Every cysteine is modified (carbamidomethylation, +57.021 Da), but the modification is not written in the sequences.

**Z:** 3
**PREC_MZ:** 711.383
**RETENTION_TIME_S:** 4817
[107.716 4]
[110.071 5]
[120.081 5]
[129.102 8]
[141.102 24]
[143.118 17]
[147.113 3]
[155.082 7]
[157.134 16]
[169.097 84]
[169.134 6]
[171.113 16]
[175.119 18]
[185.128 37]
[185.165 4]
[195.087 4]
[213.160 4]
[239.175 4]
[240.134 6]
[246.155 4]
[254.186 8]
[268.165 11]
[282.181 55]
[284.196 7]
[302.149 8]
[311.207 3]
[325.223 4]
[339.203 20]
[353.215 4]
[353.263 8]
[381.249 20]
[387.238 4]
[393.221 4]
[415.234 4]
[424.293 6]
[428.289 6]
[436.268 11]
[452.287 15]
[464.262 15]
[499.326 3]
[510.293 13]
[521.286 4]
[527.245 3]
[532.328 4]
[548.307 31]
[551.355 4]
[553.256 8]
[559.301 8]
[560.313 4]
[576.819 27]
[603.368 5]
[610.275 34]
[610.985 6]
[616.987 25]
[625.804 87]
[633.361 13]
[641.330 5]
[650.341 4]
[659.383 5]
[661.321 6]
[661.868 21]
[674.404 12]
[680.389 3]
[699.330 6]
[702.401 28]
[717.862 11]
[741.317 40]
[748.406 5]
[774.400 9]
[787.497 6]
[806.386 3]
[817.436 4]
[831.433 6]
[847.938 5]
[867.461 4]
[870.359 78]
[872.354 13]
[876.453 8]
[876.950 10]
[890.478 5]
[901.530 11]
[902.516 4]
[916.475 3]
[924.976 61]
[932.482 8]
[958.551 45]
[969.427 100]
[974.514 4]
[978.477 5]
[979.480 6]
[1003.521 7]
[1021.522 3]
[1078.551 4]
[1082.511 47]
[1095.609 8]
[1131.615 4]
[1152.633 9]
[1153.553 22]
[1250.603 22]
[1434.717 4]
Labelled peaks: 924.976 (y18(2+)); 185.128 (b2); 616.987 (y18(3+)); 381.249 (b4); 175.119 (y1); 157.134 (a2); 717.862 (y14(2+)); 876.950 (y17(2+) 13C); 876.453 (y17(2+)); 932.482 (y9); 1003.521 (y10); 284.196 (b3); 831.433 (y8); 120.081 (immonium F); 847.938 (y16(2+)); 659.383 (y6); 1434.717 (y14); 974.514 (y19(2+)); 560.313 (y5); 1131.615 (y11)
Best candidate: ALVPGFISTDKATGDVTNLGR
How sure: firm
Molecular formula: C93H154N26O31 | Calculated monoisotopic mass: 2131.1273 Da | Intensity explained: 18% | Protein match: Bifunctional aspartate kinase/homoserine dehydrogenase I (DWX27_11010, A0A3E4IJW3) | Residues: 177-197 | Measured neutral mass: 2131.127 Da
Probably co-isolated: VAPAIVEMGCFAR, charge 2, m/z 710.85; its peaks: 171.113 (b2); 246.155 (y2); 268.165 (b3); 339.203 (b4); 393.221 (y3); 452.287 (b5); 551.355 (b6); 553.256 (y4); 610.275 (y5); 741.317 (y6); 870.359 (y7); 969.427 (y8); 1082.511 (y9); 1153.553 (y10); 1250.603 (y11)

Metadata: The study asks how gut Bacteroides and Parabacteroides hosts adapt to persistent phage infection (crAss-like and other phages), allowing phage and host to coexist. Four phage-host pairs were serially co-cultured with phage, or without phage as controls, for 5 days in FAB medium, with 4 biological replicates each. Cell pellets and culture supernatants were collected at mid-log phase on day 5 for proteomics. The proteins had been digested by trypsin. The measurements used Orbitrap Exploris 480 as the mass spectrometer and HCD for fragmentation.